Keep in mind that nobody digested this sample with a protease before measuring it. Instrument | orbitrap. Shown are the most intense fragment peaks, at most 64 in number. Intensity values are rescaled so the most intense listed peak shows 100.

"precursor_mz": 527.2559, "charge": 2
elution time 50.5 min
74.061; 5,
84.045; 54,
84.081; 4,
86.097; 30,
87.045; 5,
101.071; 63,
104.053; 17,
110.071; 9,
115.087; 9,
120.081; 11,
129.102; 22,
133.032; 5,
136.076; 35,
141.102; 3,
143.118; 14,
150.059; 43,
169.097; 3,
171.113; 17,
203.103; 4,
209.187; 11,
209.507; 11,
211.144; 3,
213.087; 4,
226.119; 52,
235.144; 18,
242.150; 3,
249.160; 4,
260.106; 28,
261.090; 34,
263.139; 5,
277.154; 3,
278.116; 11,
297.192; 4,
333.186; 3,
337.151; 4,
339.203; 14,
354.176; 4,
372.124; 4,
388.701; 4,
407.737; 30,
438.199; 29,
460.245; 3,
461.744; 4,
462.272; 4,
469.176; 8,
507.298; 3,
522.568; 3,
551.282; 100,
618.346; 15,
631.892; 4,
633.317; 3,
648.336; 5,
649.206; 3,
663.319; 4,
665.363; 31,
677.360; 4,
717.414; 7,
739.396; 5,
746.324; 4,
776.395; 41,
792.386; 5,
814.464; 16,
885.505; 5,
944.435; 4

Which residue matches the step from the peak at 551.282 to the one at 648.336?
The gap is 97.054, which matches proline (P), residue mass 97.053.

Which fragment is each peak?
y1 +M (150.059), y2 +Q (278.116), b2 +LP (211.144), b3 +Q (339.203), b5 +PD (551.282), b6 +P (648.336), b7 +Q (776.395), y2-H2O (260.106), y2-NH3 (261.090), internal PQQ (354.176), internal PQPD (438.199), immonium Q-NH3 (84.045), immonium L/I (86.097), immonium Q (101.071), immonium M (104.053)

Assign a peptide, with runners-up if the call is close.
LPQPDPQQM
Certainty: very strong
Other possibilities: none